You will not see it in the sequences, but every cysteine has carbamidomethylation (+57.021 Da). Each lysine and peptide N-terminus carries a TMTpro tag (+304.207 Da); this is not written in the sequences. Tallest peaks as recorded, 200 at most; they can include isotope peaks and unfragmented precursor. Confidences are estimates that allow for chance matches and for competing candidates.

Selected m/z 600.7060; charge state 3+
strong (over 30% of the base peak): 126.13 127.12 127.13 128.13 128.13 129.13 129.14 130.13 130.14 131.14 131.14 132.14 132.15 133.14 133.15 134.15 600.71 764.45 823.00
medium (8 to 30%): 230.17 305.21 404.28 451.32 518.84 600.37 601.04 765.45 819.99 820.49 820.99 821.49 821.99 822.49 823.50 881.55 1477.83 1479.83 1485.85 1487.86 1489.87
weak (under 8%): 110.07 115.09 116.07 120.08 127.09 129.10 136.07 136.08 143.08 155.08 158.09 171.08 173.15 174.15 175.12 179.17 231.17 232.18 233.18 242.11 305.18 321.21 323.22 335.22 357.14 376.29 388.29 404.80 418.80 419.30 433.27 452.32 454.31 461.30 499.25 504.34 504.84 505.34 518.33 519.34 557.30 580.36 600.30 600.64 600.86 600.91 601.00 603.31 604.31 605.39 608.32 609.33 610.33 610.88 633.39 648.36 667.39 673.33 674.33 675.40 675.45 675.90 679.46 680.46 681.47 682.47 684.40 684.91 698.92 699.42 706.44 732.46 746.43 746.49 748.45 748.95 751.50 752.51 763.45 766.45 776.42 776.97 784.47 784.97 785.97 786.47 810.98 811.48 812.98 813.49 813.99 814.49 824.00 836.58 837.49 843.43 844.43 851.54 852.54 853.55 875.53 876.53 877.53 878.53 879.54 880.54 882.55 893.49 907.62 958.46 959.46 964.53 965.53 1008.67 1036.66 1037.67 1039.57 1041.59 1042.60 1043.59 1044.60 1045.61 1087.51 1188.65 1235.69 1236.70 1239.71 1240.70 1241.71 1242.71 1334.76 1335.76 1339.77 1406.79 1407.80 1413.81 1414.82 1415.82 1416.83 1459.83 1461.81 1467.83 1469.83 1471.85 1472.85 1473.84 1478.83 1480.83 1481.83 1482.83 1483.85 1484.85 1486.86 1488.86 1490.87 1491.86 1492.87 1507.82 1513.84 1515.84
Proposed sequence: VKAEPSEK
Conf.: confident
Molecular formula: C62[13C]21H141N13[15N]6O23
Monoisotopic mass: 1799.0974 Da
Backbone bonds with an ion: 7 of 7
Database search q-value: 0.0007
Source protein: CD109 antigen (CD109, Q6YHK3)
Location: 566-573
Taxon: Homo sapiens
Measured neutral mass: 1799.096 Da
Order not shown by the fragments: none
Fragment assignments: reporter ion at 126.13, reporter ion at 127.12, reporter ion at 127.13, reporter ion at 128.13, reporter ion at 128.13, reporter ion at 129.13, reporter ion at 129.14, reporter ion at 130.13, reporter ion at 130.14, reporter ion at 131.14, reporter ion at 131.14, reporter ion at 132.14, reporter ion at 132.15, reporter ion at 133.14, reporter ion at 133.15, reporter ion at 134.15, whole tag at 305.21, a1 at 376.29, b1 at 404.28, b2^2 at 418.80, b2^2 M+1 at 419.30, y1 at 451.32, y1 M+1 at 452.32, b3^2 at 454.31, b4^2 at 518.84, b4^2 M+1 at 519.34, y2 at 580.36, p^3 at 600.71, b6^2 at 610.88, internal KAE at 633.39, y3 at 667.39, b7^2 at 675.40, b7^2 M+1 at 675.90, y7^2 at 698.92, y7^2 M+1 at 699.42, y4-18 at 746.43, y4 at 764.45, y4 M+1 at 765.45, y4 M+2 at 766.45, b2 at 836.58, y5 at 893.49, b3 at 907.62, y6 at 964.53, y6 M+1 at 965.53, a4 at 1008.67, b4 at 1036.66, b4 M+1 at 1037.67

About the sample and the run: Source organism: Homo sapiens. Protease for the digest: trypsin. Fragmentation by HCD; spectra measured on Orbitrap Exploris 480.